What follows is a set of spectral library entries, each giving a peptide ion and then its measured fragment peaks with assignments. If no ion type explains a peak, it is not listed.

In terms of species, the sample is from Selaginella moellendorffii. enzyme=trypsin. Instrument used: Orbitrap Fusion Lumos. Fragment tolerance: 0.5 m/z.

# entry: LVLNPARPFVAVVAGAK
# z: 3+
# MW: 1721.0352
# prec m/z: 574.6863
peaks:
213.3:4 "b2";
440.4:5 "b4";
480.0:3 "y10 2+";
504.2:10 "y15 3+";
519.3:4 "b5-H2O";
544.5:2 "y6";
554.6:6 "b10 2+";
642.2:47 "y13 2+";
699.3:32 "y14 2+";
755.9:100 "y15 2+";
805.3:3 "y16 2+"
P(correct): 99%

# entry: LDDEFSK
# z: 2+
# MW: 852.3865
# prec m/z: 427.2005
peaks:
201.2:6 "a2";
229.2:18 "b2";
234.3:3 "y2";
344.3:3 "b3";
381.3:6 "y3";
418.5:44 "parent-H2O 2+";
473.3:3 "b4";
510.4:7 "y4";
511.4:3 "y4 13C";
625.4:100 "y5";
626.4:39 "y5 13C";
707.4:3 "b6";
722.5:4 "y6-H2O";
740.5:60 "y6";
741.4:29 "y6 13C"
P(correct): 99%